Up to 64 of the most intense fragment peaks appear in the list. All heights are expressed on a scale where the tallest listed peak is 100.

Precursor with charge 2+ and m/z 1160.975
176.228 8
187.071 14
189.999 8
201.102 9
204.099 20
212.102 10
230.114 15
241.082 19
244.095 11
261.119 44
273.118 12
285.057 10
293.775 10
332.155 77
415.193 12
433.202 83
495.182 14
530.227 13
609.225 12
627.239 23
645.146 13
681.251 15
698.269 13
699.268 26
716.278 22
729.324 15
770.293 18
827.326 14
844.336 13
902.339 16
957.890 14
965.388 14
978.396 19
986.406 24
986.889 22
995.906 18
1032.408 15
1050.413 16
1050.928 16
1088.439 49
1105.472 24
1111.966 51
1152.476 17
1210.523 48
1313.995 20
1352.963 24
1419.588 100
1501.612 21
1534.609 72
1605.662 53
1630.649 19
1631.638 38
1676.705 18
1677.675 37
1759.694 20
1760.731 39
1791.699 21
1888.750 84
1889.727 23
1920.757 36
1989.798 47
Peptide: GNTQEDAADGEQREEEETAGGQ
Certainty: 99%
Other possibilities: none
Molecular formula: C88H137N29O45
Cleavages seen: 15 of 21
From protein: Apolipoprotein B receptor (APOBR, Q0VD83)
Position in protein: 635-656
Taxon: Homo sapiens
Order not fixed by the main ion series: G1-T3, G10-Q12, R13-E14, G21-Q22
Interpreted peaks:
y13: 1419.59
b17: 1888.75
y5: 433.20
y4: 332.16
y14: 1534.61
y15: 1605.66
y10-NH3: 1088.44
b18: 1989.80
y3: 261.12
y18: 1920.76
b7-NH3: 699.27
b18-H2O²⁺: 986.41
y10: 1105.47
b6-H2O: 627.24
b18-NH3²⁺: 986.89
b7: 716.28
b14: 1501.61
y17: 1791.70
y2: 204.10
b16: 1759.69
b15: 1630.65
y16: 1676.71
b8-NH3: 770.29
parent-NH3²⁺: 1152.48
b9: 902.34
b20-H2O²⁺: 1050.41
b20-NH3²⁺: 1050.93
int(TQ): 230.11
y2-NH3: 187.07
b5: 530.23
b7-H2O: 698.27
b3: 273.12
y5-H2O: 415.19
y3-NH3: 244.10
int(TQ-H2O): 212.10

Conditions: The biological material was derived from Homo sapiens. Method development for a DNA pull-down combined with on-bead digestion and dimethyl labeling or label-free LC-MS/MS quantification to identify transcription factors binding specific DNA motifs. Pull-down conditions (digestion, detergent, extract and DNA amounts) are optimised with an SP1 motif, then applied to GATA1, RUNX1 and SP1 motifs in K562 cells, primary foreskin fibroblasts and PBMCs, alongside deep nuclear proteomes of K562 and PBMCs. Experimental condition: material: peripheral blood mononuclear cell nuclear extract; treatment: none (nuclear proteome); extract: nuclear extract, FASP digest; method: label-free, SAX fractionation; fraction: SAX pH 3. Which fragmentation method? HCD.